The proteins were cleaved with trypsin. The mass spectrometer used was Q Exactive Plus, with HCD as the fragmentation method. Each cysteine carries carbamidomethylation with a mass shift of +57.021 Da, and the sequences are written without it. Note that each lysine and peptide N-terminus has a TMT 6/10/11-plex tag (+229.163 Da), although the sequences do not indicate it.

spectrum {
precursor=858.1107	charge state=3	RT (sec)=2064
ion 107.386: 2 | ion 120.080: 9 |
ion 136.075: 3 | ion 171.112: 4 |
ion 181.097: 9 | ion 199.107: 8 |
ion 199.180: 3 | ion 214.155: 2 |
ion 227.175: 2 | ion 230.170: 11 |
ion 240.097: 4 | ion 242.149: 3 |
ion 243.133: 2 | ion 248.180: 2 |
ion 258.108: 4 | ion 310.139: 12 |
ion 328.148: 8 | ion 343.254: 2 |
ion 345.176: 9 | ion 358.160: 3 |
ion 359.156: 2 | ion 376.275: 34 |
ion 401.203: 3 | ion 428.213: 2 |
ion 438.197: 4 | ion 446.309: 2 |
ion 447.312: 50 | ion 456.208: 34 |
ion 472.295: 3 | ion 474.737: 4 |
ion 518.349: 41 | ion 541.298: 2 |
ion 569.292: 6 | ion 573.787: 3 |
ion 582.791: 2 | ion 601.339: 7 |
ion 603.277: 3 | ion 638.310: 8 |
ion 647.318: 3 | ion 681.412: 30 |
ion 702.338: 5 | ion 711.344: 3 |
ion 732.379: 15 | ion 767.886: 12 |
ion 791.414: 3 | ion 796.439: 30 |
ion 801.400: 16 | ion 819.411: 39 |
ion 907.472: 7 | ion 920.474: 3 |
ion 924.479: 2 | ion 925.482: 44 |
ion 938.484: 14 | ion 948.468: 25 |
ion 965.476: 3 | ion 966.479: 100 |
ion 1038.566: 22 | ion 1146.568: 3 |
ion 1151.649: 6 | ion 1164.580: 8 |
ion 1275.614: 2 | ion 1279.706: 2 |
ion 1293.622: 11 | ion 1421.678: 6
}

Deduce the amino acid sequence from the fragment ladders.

With m/z 858.1107 and charge 3+, the precursor has a neutral mass of 2571.310 Da.

y ladder (C-terminus first), start = water + proton (19.018):
y1 376.275: +357.257 = K(+229.16)
y2 447.312: +71.037 = A
y3 518.349: +71.037 = A
y4 681.412: +163.063 = Y
y5 796.439: +115.027 = D
y6 925.482: +129.043 = E
y7 1038.566: +113.084 = L/I
y8 1151.649: +113.083 = L/I
y9 1279.706: +128.057 = Q
MH+ minus the last y ion: 1292.61 = an unassigned stretch

Beginning at a proton (1.007), read the b ions from the N-terminus:
b1 343.254: +342.247 = L/I with the terminal +229.16
b2 472.295: +129.041 = E
b3 601.339: +129.044 = E
b4 732.379: +131.040 = M
b5 819.411: +87.032 = S
b6 966.479: +147.068 = F
b8 1164.580: +198.101 = a gap, perhaps P + T
b9 1293.622: +129.042 = E
b10 1421.678: +128.056 = Q

Together the steps give LEEMSF<198.101>EQLLEDYAAK, with each open stretch written as its mass. Mass does not tell L from I, so L stands for either.

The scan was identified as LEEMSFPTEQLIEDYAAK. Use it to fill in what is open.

198.101 Da is PT, whose residues add up to 198.100.
The peptide's calculated mass is 2571.318 Da.

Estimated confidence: 0.99
Fragment assignments:
120.080	immonium F
136.075	immonium Y
171.112	int(PT-CO)
181.097	int(PT-H2O)
199.107	int(PT)
199.180	int(LI-CO)
214.155	int(QL-CO)
227.175	int(LI)
230.170	cleaved tag
240.097	int(EQ-H2O)
242.149	int(QL)
243.133	int(IE)
258.108	int(EQ)
310.139	int(PTE-H2O)
328.148	int(PTE)
343.254	b1
358.160	int(IED)
359.156	int(TEQ)
376.275	y1
447.312	y2
456.208	int(PTEQ)
472.295	b2
518.349	y3
569.292	int(PTEQL)
601.339	b3
681.412	y4
732.379	b4
791.414	a5
796.439	y5
801.400	b5-H2O
819.411	b5
907.472	y6-H2O
925.482	y6
938.484	a6
948.468	b6-H2O
966.479	b6
1038.566	y7
1146.568	b8-H2O
1151.649	y8
1164.580	b8
1275.614	b9-H2O
1279.706	y9
1293.622	b9
1421.678	b10